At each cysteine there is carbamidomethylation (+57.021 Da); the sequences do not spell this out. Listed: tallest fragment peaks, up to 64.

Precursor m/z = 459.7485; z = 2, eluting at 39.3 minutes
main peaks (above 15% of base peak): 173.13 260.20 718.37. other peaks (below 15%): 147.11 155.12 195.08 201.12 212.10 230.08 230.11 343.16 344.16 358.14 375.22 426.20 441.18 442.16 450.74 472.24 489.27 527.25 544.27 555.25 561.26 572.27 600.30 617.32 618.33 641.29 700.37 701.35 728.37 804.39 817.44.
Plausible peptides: {"TVTQNDLK": 0.99}
Mods: none; Elemental formula: C38H67N11O15; Share of listed intensity explained: 92%; Protein's organism: Bdellovibrio bacteriovorus; Neutral mass: 917.482 Da; Residues whose order the peaks leave open: none
Interpreted peaks: 147.11 (y1); 173.13 (a2); 201.12 (b2); 212.10 (TQ-H2O internal); 230.08 (ND internal); 230.11 (TQ internal); 260.20 (y2); 343.16 (NDL internal); 344.16 (TQN internal); 358.14 (QND internal); 375.22 (y3); 450.74 (prec-H2O++); 472.24 (y4-NH3); 489.27 (y4); 544.27 (b5); 600.30 (y5-NH3); 617.32 (y5); 641.29 (b6-H2O); 700.37 (y6-H2O); 701.35 (y6-NH3); 718.37 (y6); 817.44 (y7)

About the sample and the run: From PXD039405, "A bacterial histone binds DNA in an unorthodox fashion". The sample: organism: Bdellovibrio bacteriovorus; material: cells; extract: whole cell extract; method: Q Exactive, HCD, 120 min gradient. Digestion enzyme: trypsin. The spectra were recorded with HCD fragmentation.